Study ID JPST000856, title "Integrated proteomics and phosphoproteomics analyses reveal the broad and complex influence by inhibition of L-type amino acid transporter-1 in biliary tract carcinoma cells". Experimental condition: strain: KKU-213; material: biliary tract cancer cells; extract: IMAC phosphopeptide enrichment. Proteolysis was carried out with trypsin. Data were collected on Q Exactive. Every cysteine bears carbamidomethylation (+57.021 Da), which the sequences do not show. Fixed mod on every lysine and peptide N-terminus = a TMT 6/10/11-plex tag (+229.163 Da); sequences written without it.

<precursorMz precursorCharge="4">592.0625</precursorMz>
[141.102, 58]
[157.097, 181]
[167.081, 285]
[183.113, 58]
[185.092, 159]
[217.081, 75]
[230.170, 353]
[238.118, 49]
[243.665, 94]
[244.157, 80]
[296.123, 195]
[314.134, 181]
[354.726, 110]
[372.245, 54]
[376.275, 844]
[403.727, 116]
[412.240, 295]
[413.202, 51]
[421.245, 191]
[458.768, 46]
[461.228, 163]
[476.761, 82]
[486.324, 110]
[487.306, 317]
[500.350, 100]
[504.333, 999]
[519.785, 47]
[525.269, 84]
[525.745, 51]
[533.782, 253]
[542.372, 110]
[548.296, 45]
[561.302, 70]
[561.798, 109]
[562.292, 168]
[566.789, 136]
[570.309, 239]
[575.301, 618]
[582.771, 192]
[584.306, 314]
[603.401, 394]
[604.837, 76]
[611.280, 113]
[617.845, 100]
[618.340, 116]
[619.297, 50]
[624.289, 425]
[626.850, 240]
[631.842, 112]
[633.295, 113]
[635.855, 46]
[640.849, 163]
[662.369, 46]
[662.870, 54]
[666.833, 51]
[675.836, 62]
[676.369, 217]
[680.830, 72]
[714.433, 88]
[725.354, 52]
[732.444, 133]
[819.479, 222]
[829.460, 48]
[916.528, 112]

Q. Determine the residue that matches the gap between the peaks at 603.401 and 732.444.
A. The gap comes to 129.043. The residue that fits is glutamate (E), residue mass 129.043.

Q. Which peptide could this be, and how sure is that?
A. RRPS[+79.9663]DENTIAPSEVQK
How sure: very strong

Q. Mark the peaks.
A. internal-PS-CO = 157.10, internal-PS-H2O = 167.08, internal-PS = 185.09, internal-SE = 217.08, intact tag = 230.17, y2-NH3++ = 244.16, internal-PSE-H2O = 296.12, internal-PSE = 314.13, b4-H3PO4++ = 354.73, y1+ = 376.28, b5-H3PO4++ = 412.24, internal-PSEV = 413.20, y6++ = 458.77, b5++ = 461.23, b6-H3PO4++ = 476.76, y2-H2O+ = 486.32, y2-NH3+ = 487.31, y2+ = 504.33, b6++ = 525.75, b7-H3PO4++ = 533.78, b2+ = 542.37, b7++ = 582.77, b8-H3PO4++ = 584.31, y3+ = 603.40, b8-H2O++ = 624.29, b8++ = 633.30, b9-H3PO4++ = 640.85, b10-H3PO4++ = 676.37, b9-H2O++ = 680.83, y4-H2O+ = 714.43, b10++ = 725.35, y4+ = 732.44, y5+ = 819.48, y6+ = 916.53

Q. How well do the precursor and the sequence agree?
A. Compared with the calculated m/z (592.0624), the error amounts to +0.2 ppm.

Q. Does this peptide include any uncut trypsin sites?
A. missed=1; after R1.